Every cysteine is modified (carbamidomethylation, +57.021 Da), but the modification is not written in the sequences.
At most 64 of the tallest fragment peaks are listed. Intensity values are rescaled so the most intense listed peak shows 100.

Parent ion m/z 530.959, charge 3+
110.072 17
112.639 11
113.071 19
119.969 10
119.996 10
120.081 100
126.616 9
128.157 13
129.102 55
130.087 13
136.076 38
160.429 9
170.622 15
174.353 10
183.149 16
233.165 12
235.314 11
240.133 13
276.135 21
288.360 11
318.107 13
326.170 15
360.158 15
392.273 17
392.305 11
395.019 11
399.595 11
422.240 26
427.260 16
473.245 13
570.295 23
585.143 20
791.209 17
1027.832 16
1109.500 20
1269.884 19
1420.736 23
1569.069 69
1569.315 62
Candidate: IDMLPPIEFIFQK
How sure: 90%
PTMs: none; Molecular formula: C77H119N15O19S; Theoretical neutral mass: 1589.8527 Da; Matched intensity: 30%; Backbone bonds with an ion: 4 of 12; Neutral mass: 1589.855 Da; Residues whose order the peaks leave open: I1-M3, P6-I10, F11-K13
Ion assignments: 422.24 (y3) | 360.16 (b3) | 473.25 (b4) | 570.30 (b5) | 129.10 (y1-H2O) | 130.09 (y1-NH3) | 120.08 (imm. F)

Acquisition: Taxonomy: Schistosoma mansoni. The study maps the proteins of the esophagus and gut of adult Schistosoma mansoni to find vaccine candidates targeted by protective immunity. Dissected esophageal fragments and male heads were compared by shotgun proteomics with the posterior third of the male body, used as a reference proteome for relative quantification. The sample: material: esophageal fragment; time: adult, 45 days after mouse infection. Enzyme: trypsin.